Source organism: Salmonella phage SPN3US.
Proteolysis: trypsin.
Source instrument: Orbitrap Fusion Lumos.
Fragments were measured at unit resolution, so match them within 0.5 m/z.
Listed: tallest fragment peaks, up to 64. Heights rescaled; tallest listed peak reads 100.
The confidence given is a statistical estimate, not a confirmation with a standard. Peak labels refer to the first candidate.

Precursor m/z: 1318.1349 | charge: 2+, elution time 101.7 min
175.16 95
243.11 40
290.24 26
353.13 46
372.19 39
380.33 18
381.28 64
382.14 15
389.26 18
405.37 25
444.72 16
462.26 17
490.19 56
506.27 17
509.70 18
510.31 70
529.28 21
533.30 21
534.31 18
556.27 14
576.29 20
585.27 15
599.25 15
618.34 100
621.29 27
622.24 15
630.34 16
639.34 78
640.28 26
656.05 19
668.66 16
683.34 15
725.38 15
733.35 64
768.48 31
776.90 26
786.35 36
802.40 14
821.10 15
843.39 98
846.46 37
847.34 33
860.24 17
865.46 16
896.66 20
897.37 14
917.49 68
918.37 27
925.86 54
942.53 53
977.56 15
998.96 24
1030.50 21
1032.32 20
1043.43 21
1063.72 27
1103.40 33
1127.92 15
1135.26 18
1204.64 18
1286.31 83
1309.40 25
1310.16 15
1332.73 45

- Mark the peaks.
  175.16 y1, 290.24 y2, 381.28 b4, 382.14 b4 isotope, 490.19 y4, 510.31 b5, 618.34 y5, 621.29 b6-H2O, 639.34 b6, 640.28 b6 isotope, 733.35 y6, 768.48 b7-H2O, 786.35 b7, 843.39 b8, 846.46 y7, 917.49 y8, 918.37 y8 isotope, 925.86 y18^2+, 942.53 b9, 998.96 y19^2+, 1043.43 b10, 1063.72 y20^2+, 1103.40 y10, 1204.64 y11, 1309.40 p-H2O^2+, 1332.73 y13

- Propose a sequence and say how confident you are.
  (pyro)-QGVLEEFGVTM(ox)IGATADAIDKAEDR
Assignment confidence: almost certain

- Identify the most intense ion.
  The peak at m/z 618.34 belongs to y5, i.e. the last 5 residues (KAEDR), charge 1+.

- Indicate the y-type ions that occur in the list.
  y1, y2, y4, y5, y6, y7, y8, y10, y11, y13, y18, y19 and y20.

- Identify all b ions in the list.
  b4, b5, b6, b7, b8, b9 and b10.

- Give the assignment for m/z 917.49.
  It is y8 at m/z 917.49: the last 8 residues (AIDKAEDR), charge 1+.